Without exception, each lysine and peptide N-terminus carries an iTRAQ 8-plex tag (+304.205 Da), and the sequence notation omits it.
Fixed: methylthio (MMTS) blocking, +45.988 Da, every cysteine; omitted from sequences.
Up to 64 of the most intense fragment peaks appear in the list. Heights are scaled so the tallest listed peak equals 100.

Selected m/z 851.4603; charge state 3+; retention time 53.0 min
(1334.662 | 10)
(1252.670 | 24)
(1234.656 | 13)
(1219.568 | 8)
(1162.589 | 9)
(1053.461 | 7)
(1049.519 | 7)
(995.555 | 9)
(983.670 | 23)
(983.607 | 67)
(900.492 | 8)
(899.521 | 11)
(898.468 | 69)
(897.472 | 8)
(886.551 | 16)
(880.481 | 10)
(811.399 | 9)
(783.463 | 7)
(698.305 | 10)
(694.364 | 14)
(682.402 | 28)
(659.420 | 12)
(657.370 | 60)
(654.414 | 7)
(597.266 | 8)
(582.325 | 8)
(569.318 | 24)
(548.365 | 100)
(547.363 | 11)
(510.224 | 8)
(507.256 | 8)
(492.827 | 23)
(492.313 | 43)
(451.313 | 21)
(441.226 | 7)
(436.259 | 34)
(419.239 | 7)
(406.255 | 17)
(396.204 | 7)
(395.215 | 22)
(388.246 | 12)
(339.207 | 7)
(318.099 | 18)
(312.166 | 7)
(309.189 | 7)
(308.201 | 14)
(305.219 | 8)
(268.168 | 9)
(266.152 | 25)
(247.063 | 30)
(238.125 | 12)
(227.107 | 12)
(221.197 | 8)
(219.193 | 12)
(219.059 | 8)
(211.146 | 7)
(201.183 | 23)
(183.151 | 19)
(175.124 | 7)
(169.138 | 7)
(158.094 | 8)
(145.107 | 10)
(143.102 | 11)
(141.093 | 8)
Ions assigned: {"y1 +K": 451.313, "y2 +P": 548.365, "y5 +PLQ": 886.551, "y6 +P": 983.607, "y6++": 492.313, "b1 +T": 406.255, "b2 +Y": 569.318, "b3 +I": 682.402, "b5 +TD": 898.468, "b9": 1252.670, "b9-H2O": 1234.656, "a3": 654.414}
Proposed peptides:
1) TYITDPVSAPCAPPLQPK | very high
Formula: C101[13C]14H186N26[15N]2O32S2
Cleavages seen: 9 of 17
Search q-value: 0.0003
Protein's organism: Homo sapiens
Precursor neutral mass: 2551.359 Da
Another precursor seems to contribute: SNTSPEELGPLANQLTSDYGR (3+), giving y4 510.224, b4 694.364, y6 698.305, y12 1334.662

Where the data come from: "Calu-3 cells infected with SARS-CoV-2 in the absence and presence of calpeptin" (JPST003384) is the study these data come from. The sample was sourced from Homo sapiens. The sample: strain: Calu-3; material: cells. The protein sample was treated with trypsin for digestion. Source instrument: TripleTOF 5600.